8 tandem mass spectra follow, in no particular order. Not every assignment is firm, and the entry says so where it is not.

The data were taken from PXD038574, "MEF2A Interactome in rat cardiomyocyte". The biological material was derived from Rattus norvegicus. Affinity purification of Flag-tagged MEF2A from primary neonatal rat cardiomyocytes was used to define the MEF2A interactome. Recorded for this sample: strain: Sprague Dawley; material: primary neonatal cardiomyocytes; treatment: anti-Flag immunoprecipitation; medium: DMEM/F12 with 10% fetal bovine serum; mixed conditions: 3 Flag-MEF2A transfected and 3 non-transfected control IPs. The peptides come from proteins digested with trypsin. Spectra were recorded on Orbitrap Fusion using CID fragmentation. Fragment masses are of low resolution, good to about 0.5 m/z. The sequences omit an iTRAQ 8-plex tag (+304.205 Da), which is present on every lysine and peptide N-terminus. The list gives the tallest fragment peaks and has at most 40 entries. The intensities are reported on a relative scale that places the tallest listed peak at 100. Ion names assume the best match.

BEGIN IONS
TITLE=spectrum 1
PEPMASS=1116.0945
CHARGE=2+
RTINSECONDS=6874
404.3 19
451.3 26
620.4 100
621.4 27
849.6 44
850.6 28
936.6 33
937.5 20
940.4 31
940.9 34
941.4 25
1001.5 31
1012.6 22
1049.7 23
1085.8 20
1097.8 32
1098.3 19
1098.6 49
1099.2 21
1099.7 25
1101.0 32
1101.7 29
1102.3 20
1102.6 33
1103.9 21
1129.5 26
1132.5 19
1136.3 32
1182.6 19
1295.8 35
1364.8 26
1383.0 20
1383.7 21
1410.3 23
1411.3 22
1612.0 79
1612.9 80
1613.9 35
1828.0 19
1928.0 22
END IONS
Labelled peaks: y1 +K (451.3), y5 (849.6), y6 +S (936.6), y7 +I (1049.7), y13 (1612.0), y15 +TN(+0.98) (1828.0), b1 +V (404.3), b3 +TN(+0.98) (620.4), b9 (1182.6), b10 +I (1295.8), b11 +S (1383.0), b11-H2O (1364.8), b3 13C (621.4), y5 13C (850.6), y6 13C (937.5), y13 13C (1612.9)
Best hit: VTN(+0.98)GAFTGEISPGMIK
Conf.: 0.70
Runners-up: other, 0.30

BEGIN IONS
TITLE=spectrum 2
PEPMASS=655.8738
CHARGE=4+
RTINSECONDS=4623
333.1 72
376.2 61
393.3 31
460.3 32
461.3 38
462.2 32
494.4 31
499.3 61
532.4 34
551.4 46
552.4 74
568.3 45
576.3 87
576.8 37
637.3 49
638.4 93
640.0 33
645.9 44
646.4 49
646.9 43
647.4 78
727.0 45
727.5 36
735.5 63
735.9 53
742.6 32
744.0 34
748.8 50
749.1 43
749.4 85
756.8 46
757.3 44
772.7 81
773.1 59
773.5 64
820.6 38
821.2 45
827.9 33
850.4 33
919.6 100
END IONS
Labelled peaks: y3 +NSR (376.2), y10 2+ (744.0), y13 2+ +AAA (850.4), b9 2+ (735.5)
Best hit: KALAAAGYDVEKN(+0.98)NSR
Conf.: 0.65
Runners-up: other, 0.35

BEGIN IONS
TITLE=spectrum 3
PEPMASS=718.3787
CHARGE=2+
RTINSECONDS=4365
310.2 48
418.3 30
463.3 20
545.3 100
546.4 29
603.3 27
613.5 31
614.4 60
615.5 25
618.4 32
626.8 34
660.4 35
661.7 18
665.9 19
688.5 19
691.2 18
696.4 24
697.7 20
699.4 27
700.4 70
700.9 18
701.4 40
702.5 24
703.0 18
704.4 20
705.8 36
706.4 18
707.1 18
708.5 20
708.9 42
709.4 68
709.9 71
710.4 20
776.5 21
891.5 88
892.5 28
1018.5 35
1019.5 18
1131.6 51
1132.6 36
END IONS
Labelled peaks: y5 (545.3), y6 +N(+0.98) (660.4), y9 +QTE (1018.5), b1 +L (418.3), b2 +Q (546.4), b4 +TE (776.5), b5 +N(+0.98) (891.5), precursor-H2O 2+ (709.4), b5 13C (892.5), y9 13C (1019.5)
Best hit: LQTEN(+0.98)GELAR
Conf.: 0.40
Runners-up: other, 0.60

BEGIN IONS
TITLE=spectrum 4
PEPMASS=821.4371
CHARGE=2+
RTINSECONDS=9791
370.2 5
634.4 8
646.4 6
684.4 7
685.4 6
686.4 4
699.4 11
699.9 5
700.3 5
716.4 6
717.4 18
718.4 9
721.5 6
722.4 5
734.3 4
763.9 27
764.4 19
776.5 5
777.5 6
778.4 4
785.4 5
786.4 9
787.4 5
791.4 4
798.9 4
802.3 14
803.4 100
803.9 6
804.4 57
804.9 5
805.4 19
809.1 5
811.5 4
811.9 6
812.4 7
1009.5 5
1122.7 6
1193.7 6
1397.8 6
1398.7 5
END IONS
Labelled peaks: b3 +EIV (646.4), b6 +TN(+0.98)F (1009.5), b7 +L (1122.7), b8 +A (1193.7), b10 +GF (1397.8), precursor-H2O 2+ (812.4), b10 13C (1398.7)
Best hit: EIVTN(+0.98)FLAGFEP
Conf.: 0.70
Runners-up: other, 0.30

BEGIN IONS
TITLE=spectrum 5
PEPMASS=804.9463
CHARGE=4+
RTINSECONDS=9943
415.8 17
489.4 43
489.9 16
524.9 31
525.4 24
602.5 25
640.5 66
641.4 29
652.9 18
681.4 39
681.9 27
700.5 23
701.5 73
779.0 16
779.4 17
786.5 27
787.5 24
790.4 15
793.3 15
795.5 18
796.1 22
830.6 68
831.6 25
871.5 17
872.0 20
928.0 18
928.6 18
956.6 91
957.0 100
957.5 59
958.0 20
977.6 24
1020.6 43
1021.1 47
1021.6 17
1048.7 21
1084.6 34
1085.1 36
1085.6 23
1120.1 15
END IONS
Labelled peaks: y10 2+ (779.0), y12 2+ +NA (871.5), y13 2+ +L (928.0), y14 2+ +G (956.6), y15 2+ +Q (1020.6), y16 2+ +Q (1084.6), y17 2+ +A (1120.1), b2 +AI (489.4), b3 +I (602.5), b4 +V (701.5), b6 +EF (977.6), b7 +A (1048.7), b9 2+ +QQ (652.9), b5 or b13 2+ (830.6)
Best hit: AIIVEFAQQGLNAALFYENKDPR picked at isotope +1
Conf.: 0.55
Runners-up: AIIVEFAQQGLN(+0.98)AALFYENKDPR, 0.20; other, 0.25
Either deamidation, or the instrument picked a heavier isotope.

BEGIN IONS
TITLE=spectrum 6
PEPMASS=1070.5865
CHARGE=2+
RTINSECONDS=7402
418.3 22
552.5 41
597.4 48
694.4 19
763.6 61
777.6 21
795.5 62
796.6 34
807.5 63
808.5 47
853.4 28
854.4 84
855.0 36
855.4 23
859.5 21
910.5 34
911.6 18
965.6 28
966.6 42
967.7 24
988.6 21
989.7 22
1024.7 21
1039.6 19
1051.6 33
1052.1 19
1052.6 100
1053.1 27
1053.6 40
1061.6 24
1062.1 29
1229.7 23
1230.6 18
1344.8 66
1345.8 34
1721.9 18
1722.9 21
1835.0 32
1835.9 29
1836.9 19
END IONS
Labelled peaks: y2 +TK (552.5), y4 +NE (795.5), y5 +D (910.5), y12 (1721.9), b1 +I (418.3), b5 (859.5), b6 +E (988.6), b8 +QL (1229.7), b9 +D (1344.8), y4 13C (796.6), y5 13C (911.6), b8 13C (1230.6), b9 13C (1345.8), y12 13C (1722.9)
Best hit: IAQLEEQLDNETK picked at isotope +1
Conf.: 0.80
Runners-up: IAQLEEQLDN(+0.98)ETK, 0.05; other, 0.15
Either deamidation, or the instrument picked a heavier isotope.
From protein: Myosin-9 (Myh9, Q62812)

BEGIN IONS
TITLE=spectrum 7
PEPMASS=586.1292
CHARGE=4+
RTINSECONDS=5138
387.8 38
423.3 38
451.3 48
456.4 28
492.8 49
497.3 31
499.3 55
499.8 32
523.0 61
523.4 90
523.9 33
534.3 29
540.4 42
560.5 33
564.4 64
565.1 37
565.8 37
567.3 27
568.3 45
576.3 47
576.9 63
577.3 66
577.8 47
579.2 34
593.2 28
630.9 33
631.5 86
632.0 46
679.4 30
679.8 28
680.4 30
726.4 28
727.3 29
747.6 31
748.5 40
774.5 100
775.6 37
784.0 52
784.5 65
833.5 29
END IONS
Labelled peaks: y1 +K (451.3), y2 +I (564.4), y4 +PL (774.5), y7 2+ +PHA (540.4), b7 2+ (679.8), b8 2+ +H (748.5), b9 2+ +A (784.0), b11 3+ +PL (593.2), b3 or b6 2+ (631.5), y4 13C (775.6)
Best hit: VVQVVKPHAPLIK picked at isotope +1
Conf.: 0.80
Runners-up: VVQ(+0.98)VVKPHAPLIK, 0.05; other, 0.15
Either deamidation, or the instrument picked a heavier isotope.

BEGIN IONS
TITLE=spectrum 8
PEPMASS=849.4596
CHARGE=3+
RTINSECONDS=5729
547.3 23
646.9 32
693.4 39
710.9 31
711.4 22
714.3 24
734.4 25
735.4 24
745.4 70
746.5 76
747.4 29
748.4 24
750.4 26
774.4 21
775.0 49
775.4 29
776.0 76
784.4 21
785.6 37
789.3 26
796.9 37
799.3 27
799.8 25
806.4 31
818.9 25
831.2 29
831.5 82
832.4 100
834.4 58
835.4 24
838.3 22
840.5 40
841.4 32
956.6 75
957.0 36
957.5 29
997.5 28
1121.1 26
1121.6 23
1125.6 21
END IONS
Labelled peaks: y5 (547.3), y8 +SEA (834.4), y9 +Y (997.5), y10 +Q (1125.6), b6 2+ (646.9), b7 2+ +Q (710.9), b8 2+ +Q (775.0), y8 13C (835.4)
Best hit: KLNQEAQQYSEALASTR picked at isotope +1
Conf.: 0.75
Runners-up: other, 0.25